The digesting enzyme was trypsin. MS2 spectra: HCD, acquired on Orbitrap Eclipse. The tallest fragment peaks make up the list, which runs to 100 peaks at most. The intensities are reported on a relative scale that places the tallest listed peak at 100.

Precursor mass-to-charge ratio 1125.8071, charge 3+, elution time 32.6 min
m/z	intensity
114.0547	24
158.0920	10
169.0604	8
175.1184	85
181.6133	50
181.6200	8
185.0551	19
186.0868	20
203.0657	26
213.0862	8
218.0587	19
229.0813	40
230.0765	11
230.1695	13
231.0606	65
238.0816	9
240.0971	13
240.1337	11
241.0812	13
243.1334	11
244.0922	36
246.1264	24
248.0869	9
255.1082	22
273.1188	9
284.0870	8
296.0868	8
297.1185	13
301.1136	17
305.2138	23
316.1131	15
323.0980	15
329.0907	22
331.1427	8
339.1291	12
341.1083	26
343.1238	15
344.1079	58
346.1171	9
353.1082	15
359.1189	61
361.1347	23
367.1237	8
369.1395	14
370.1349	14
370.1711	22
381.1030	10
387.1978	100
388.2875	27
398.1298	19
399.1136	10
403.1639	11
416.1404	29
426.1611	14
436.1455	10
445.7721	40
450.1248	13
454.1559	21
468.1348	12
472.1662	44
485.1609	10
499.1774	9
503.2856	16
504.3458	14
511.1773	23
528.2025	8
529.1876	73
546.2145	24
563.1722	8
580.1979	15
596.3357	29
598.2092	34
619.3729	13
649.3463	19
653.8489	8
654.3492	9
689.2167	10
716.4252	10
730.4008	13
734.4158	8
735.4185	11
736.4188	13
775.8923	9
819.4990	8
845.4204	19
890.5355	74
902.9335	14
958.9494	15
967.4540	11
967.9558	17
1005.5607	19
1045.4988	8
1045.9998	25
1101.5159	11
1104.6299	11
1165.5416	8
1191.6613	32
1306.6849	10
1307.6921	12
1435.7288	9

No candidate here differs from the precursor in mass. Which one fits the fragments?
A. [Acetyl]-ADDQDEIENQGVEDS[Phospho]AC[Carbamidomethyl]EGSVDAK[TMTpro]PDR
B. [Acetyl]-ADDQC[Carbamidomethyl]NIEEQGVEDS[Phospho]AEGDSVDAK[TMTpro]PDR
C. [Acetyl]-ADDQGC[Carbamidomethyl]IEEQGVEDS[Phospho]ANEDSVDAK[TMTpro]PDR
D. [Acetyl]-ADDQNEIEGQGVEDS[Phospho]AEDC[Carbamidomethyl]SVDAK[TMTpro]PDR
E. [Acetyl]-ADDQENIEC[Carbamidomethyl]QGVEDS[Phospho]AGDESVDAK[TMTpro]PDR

C; [Acetyl]-ADDQGC[Carbamidomethyl]IEEQGVEDS[Phospho]ANEDSVDAK[TMTpro]PDR. Matched b and y ion counts: 14 for A, 16 for B, 19 for C, 14 for D and 15 for E.

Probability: 0.99
Assigned peaks: 175.1184 [y1]; 387.1978 [y3]; 819.4990 [y4]; 890.5355 [y5]; 445.7721 [y5²⁺]; 1005.5607 [y6]; 503.2856 [y6²⁺]; 1104.6299 [y7]; 1191.6613 [y8]; 596.3357 [y8²⁺]; 1306.6849 [y9]; 653.8489 [y9²⁺]; 1435.7288 [y10]; 114.0547 [b1]; 229.0813 [b2]; 344.1079 [b3]; 472.1662 [b4]; 529.1876 [b5]; 689.2167 [b6]; 158.0920 [y1-NH3]; 273.1188 [y2-NH3]; 370.1711 [y3-NH3]; 845.4204 [y13-H3PO4²⁺]; 902.9335 [y14-H3PO4²⁺]; 967.4540 [y15-H3PO4²⁺]; 1045.4988 [y17-H3PO4²⁺]; 454.1559 [b4-H2O]; 511.1773 [b5-H2O]; 316.1131 [a3]; 185.0551 [int(DS-H2O)]; 186.0868 [int(QG)]; 203.0657 [int(DS)]; 213.0862 [int(PD)]; 218.0587 [int(GC[Carbamidomethyl])]; 231.0606 [int(DD)]; 243.1334 [int(IE)]; 244.0922 [int(DQ)]; 301.1136 [int(DQG)]; 331.1427 [int(GC[Carbamidomethyl]I)]; 346.1171 [int(QGC[Carbamidomethyl])]; 359.1189 [int(DDQ)]; 403.1639 [int(C[Carbamidomethyl]IE)]; 416.1404 [int(DDQG)]; 504.3458 [int(AK[TMTpro])]; 619.3729 [int(DAK[TMTpro])]; 716.4252 [int(DAK[TMTpro]P)]; 305.2138 [cleaved tag]; 654.3492 [y9²⁺+i]; 967.9558 [y15-H3PO4²⁺+i]; 1307.6921 [y9+i]